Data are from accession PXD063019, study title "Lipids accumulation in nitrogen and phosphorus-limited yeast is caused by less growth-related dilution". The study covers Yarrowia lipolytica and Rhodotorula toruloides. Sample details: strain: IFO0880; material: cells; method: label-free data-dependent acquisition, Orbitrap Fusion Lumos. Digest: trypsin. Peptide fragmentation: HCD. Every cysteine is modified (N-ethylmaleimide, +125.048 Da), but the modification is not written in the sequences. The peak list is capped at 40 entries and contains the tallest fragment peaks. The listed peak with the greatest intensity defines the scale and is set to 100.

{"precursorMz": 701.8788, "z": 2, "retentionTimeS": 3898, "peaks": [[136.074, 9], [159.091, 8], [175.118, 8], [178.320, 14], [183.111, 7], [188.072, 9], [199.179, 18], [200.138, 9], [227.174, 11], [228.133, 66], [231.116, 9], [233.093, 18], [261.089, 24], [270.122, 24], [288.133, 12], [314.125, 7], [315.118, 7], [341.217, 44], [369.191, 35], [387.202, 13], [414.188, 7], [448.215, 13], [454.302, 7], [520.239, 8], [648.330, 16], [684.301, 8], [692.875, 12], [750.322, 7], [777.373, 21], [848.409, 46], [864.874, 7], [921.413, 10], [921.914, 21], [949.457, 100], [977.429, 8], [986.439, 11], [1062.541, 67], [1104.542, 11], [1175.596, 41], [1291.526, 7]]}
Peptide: LNILTAESLGTDR
Match confidence: 99%
Other candidates: -
Chemical formula: C59H103N17O22
Calculated monoisotopic mass: 1401.7464 Da
Error: -2.4 ppm
Explained intensity: 56%
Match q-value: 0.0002
Order not fixed by the main ion series: L1-N2, S8-L9, G10-D12
Peak annotations: y(1) 175.118, int IL-CO 199.179, a(2) 200.138, int IL 227.174, b(2) 228.133, b(3) 341.217, y(4) 448.215, b(4) 454.302, y(6) 648.330, p-H2O^2 692.875, y(7) 777.373, y(8) 848.409, y(9) 949.457, y(10) 1062.541